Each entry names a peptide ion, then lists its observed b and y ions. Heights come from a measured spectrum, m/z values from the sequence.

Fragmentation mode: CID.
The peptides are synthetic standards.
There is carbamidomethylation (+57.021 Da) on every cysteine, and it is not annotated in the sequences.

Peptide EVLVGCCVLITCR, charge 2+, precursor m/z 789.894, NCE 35
m=229.118;h=3 [b2]
m=335.150;h=8 [y2]
m=342.202;h=12 [b3]
m=381.221;h=1 [y6(2+)]
m=436.197;h=100 [y3]
m=441.271;h=10 [b4]
m=461.236;h=1 [y7(2+)]
m=498.292;h=4 [b5]
m=541.251;h=2 [y8(2+)]
m=549.281;h=53 [y4]
m=569.762;h=3 [y9(2+)]
m=619.296;h=25 [y10(2+)]
m=658.323;h=7 [b6]
m=662.365;h=32 [y5]
m=675.838;h=55 [y11(2+)]
m=725.372;h=4 [y12(2+)]
m=761.434;h=13 [y6]
m=818.354;h=4 [b7]
m=917.422;h=14 [b8]
m=921.464;h=18 [y7]
m=1030.506;h=26 [b9]
m=1081.495;h=17 [y8]
m=1138.517;h=93 [y9]
m=1143.590;h=49 [b10]
m=1237.585;h=20 [y10]
m=1244.638;h=6 [b11]
m=1350.669;h=4 [y11]
m=1404.668;h=1 [b12]

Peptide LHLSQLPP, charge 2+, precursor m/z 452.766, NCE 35
m=213.123;h=78 [y2]
m=226.137;h=1 [b4(2+)]
m=251.150;h=2 [b2]
m=290.166;h=1 [b5(2+)]
m=326.207;h=4 [y3]
m=346.708;h=1 [b6(2+)]
m=364.234;h=3 [b3]
m=395.235;h=17 [b7(2+)]
m=541.298;h=2 [y5]
m=579.325;h=5 [b5]
m=654.382;h=1 [y6]
m=692.409;h=100 [b6]
m=789.462;h=4 [b7]
m=791.441;h=1 [y7]

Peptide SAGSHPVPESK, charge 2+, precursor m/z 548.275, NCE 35
m=234.145;h=65 [y2]
m=303.130;h=9 [b4]
m=367.185;h=12 [b8(2+)]
m=397.214;h=11 [y7(2+)]
m=440.189;h=62 [b5]
m=460.240;h=70 [y4]
m=469.241;h=28 [y9(2+)]
m=475.222;h=19 [b10(2+)]
m=504.759;h=22 [y10(2+)]
m=559.309;h=11 [y5]
m=636.310;h=57 [b7]
m=656.361;h=98 [y6]
m=733.363;h=3 [b8]
m=793.420;h=19 [y7]
m=862.405;h=100 [b9]
m=880.452;h=11 [y8]
m=937.474;h=8 [y9]
m=949.437;h=12 [b10]